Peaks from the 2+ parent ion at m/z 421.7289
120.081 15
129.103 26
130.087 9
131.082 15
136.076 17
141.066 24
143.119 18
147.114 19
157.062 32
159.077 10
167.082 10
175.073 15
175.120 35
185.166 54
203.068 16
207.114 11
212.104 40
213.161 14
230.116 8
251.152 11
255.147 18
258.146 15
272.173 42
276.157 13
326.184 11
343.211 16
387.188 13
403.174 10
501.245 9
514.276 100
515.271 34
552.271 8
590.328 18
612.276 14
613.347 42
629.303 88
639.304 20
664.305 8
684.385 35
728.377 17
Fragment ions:
m/z 175.120: y1
m/z 343.211: y3
m/z 514.276: y5
m/z 613.347: y6
m/z 684.385: y7
m/z 159.077: b2
m/z 230.116: b3
m/z 326.184: y3-17
m/z 141.066: b2-18
m/z 212.104: b3-18
m/z 131.082: a2
Putative IDs:
  GTAVGNPAR (confident)
Mods: none | Calculated monoisotopic mass: 841.4406 Da | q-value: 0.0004 | Precursor neutral mass: 841.443 Da | Residues the ladder does not order: G1-T2, G5-N6, P7-A8

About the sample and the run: Organism(s): Arabidopsis thaliana. Recorded for this sample: strain: Col-0; genotype: wild type; material: seedlings (cotyledons); treatment: lincomycin; time: 6 days after sowing; extract: soluble protein fraction. The digesting enzyme was trypsin. The data come from Q Exactive.